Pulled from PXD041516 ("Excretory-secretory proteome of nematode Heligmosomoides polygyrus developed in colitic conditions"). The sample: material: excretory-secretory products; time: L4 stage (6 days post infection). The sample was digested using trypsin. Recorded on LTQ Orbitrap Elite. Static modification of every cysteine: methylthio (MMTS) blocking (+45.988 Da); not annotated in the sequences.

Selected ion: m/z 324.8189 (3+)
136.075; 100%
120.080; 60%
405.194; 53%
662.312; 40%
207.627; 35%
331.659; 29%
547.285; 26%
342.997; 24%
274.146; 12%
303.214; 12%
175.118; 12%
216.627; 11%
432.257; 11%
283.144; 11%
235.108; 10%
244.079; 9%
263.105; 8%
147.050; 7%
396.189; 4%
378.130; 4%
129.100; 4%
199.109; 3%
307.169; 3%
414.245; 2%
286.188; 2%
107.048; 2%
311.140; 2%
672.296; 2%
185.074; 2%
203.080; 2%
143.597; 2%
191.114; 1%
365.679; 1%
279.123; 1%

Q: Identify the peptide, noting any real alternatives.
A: YFDDEKR
Conf.: almost certain, 99%

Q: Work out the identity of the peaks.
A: 175.118 -> y1 | 303.214 -> y2 | 432.257 -> y3 | 547.285 -> y4 | 274.146 -> y4++ | 662.312 -> y5 | 331.659 -> y5++ | 405.194 -> y6++ | 311.140 -> b2 | 286.188 -> y2-NH3 | 143.597 -> y2-NH3++ | 414.245 -> y3-H2O | 207.627 -> y3-H2O++ | 396.189 -> y6-H2O++ | 283.144 -> a2 | 235.108 -> int FD-CO | 263.105 -> int FD | 378.130 -> int FDD | 120.080 -> immonium F | 136.075 -> immonium Y

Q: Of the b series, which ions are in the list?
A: b2.

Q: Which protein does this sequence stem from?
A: Calreticulin (crt, Q0VJ74), residues 52 to 58.

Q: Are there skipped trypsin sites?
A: Cleavage did not occur after K6; the total is 1.

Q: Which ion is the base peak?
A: Peak at m/z 136.075, assigned immonium Y: the immonium ion of tyrosine.